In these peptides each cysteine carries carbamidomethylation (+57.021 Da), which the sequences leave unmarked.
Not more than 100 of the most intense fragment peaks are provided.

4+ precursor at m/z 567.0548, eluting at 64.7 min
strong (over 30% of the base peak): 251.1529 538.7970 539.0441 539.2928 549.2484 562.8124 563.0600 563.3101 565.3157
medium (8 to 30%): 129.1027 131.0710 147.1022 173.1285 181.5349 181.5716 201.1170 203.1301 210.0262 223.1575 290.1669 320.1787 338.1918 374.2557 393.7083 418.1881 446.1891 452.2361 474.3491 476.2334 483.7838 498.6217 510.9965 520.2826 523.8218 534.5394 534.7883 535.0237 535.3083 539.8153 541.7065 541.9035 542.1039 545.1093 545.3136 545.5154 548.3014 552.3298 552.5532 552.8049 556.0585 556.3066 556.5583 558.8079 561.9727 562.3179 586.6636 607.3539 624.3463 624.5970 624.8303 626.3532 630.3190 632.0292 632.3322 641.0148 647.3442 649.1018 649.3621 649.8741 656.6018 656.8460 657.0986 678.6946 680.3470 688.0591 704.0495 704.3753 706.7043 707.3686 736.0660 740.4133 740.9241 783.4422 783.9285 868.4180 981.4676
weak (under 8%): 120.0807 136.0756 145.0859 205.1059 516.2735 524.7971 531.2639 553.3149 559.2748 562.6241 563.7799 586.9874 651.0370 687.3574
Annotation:
565.3157  y5
680.3470  y6
868.4180  y8
981.4676  y9
740.4133  y13 2+
607.3539  y16 3+
446.1891  b3
559.2748  b4
630.3190  b5
393.7083  b6 2+
586.6636  b15 3+
641.0148  b16 3+
624.3463  y11-H2O 2+
624.8303  y11-NH3 2+
556.3066  b9-NH3 2+
418.1881  a3
562.8124  p-NH3 4+
136.0756  Imm-Y
563.0600  p-NH3 4+ iso1
563.3101  p-NH3 4+ iso2
Match: RCELARTLKRLGMDGYRGI
Conf.: fairly high
Competing matches: none close
PTMs: only the fixed ones
Elemental formula: C95H165N33O27S2
Calculated monoisotopic mass: 2264.1994 Da
Intensity explained: 28%
Bonds covered: 10 of 18
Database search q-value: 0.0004
Protein match: Lysozyme C (LYZ, P61626)
Residues: 23-41
Protein's organism: Homo sapiens
Observed mass: 2264.190 Da
Stretches of unproven order: R1-E3, T7-R10, G12-M13, R17-I19

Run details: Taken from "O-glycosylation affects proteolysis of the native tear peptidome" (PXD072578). The sample analysed here came from Homo sapiens. The sample: material: tear fluid; extract: endogenous peptides (10 kDa filtrate). The spectra come from peptides that were not subjected to protease digestion. MS instrument: Orbitrap Eclipse | fragmentation: HCD.